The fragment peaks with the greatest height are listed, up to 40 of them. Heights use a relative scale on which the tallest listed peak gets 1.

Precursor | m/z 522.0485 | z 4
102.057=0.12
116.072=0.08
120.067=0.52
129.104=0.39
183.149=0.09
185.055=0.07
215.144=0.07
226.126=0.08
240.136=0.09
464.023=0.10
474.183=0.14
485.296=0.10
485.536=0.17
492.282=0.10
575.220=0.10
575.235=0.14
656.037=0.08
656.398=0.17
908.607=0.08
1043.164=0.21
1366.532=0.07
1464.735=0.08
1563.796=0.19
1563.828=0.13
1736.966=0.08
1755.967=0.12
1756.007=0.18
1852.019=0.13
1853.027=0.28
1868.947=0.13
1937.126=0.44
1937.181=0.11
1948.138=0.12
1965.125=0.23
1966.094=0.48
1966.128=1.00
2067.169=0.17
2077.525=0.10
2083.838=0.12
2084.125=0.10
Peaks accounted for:
ion	m/z
b17	1966.128
y1	120.067
b16	1853.027
b5	575.235
b4	474.183
b17-18	1948.138
b15	1755.967
y1-18	102.057
b17^3+	656.037
y2-18	215.144
Candidates:
1. DDKDTIEKLKEKKLAPIT: 90%
PTMs: none
Molecular formula: C92H161N23O31
Calculated monoisotopic mass: 2084.1729 Da
Precursor mass error: -3.8 ppm
Matched intensity: 36%
Bonds covered: 5 of 17
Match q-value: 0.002
Taxon: Homo sapiens
Measured neutral mass: 2084.165 Da
Stretches of unproven order: D1-D4, I6-A15

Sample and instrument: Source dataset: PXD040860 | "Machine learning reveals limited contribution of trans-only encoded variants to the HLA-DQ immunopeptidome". Species of origin: Homo sapiens. Sample details: run type: fraction series; strain: IHW09072; material: HLA-homozygous B lymphoblastoid cells; medium: RPMI with 15% fetal bovine serum and sodium pyruvate; extract: HLA-DQ-bound peptides (SPVL3 antibody affinity eluate); fraction: RP-HPLC fraction 19. Note that the peptides were measured with no protease digestion. Mass spectrometer: TripleTOF 5600.